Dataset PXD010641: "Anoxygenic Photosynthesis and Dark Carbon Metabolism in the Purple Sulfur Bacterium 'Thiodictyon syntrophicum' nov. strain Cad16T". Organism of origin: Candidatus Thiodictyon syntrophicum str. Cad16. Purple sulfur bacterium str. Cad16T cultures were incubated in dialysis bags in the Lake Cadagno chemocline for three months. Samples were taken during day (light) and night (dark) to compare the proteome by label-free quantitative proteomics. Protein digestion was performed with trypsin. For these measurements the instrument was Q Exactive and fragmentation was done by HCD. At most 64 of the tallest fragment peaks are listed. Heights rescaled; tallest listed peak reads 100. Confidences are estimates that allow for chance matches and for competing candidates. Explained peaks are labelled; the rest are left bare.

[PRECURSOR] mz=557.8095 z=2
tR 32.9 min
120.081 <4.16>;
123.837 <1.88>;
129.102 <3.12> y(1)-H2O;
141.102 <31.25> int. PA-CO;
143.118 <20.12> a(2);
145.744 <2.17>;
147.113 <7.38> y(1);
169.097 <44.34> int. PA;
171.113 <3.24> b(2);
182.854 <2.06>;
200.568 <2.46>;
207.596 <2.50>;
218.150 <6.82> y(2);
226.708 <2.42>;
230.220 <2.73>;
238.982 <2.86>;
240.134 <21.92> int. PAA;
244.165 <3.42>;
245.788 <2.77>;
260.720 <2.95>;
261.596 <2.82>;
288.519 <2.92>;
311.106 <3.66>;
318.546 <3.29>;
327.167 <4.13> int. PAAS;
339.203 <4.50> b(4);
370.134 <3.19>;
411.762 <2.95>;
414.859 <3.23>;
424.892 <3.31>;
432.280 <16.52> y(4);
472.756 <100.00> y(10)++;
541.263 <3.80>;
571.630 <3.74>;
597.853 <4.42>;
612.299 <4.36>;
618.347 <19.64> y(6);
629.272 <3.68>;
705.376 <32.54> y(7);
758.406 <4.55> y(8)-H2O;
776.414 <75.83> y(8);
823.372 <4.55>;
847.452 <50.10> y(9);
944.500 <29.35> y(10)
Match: GLPAASGETLAK, probability 99%
Theoretical neutral mass: 1113.6030 Da
Share of listed intensity explained: 85%
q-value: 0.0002
Taxon: Candidatus Thiodictyon
Order taken from the database: G1-L2, G7-E8, T9-L10